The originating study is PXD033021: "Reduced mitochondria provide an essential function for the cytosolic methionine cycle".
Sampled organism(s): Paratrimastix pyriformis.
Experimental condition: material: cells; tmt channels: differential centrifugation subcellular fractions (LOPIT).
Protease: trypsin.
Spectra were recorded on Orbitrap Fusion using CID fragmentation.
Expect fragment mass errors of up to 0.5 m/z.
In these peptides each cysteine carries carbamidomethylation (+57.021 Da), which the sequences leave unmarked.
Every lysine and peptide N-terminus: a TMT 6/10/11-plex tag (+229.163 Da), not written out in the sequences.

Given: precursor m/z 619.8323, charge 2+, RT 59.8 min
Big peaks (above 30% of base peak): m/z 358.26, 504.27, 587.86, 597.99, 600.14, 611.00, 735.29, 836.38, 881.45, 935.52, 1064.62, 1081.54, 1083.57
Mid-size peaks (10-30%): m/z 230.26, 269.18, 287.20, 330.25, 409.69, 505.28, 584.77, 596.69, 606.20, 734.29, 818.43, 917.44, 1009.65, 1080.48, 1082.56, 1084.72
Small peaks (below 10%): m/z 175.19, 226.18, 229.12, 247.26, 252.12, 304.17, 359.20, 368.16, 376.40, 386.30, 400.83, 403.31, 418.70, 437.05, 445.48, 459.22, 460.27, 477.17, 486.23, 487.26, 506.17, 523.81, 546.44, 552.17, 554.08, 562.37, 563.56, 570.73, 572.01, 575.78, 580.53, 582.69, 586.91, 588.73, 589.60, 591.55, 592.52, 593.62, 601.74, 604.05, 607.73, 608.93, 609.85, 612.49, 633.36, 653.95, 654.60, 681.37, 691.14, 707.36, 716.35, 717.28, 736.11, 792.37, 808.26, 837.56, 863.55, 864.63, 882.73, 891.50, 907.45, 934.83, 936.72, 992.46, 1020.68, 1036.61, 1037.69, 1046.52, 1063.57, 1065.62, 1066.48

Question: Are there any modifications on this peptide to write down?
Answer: None.

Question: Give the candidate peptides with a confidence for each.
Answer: QFTETVER
Estimated probability: 0.99
Alternatives: none

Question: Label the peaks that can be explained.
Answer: 175.19 -> y1+; 287.20 -> y2-NH3+; 304.17 -> y2+; 330.25 -> a1+; 358.26 -> b1+; 359.20 -> b1+ 13C; 403.31 -> y3+; 486.23 -> y4-H2O+; 504.27 -> y4+; 505.28 -> b2+; 506.17 -> b2+ 13C; 606.20 -> b3+; 611.00 -> p-H2O++; 633.36 -> y5+; 707.36 -> a4+; 716.35 -> y6-H2O+; 717.28 -> y6-NH3+ or b4-H2O+; 734.29 -> y6+; 735.29 -> b4+; 736.11 -> b4+ 13C; 818.43 -> b5-H2O+; 836.38 -> b5+; 837.56 -> b5+ 13C; 881.45 -> y7+; 907.45 -> a6+; 917.44 -> b6-H2O+; 935.52 -> b6+; 936.72 -> b6+ 13C; 1046.52 -> b7-H2O+; 1064.62 -> b7+; 1065.62 -> b7+ 13C

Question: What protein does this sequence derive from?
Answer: Dynein intermediate chain 2 (PAPYR_2224, A0ABQ8UPV8), residues 100 to 107.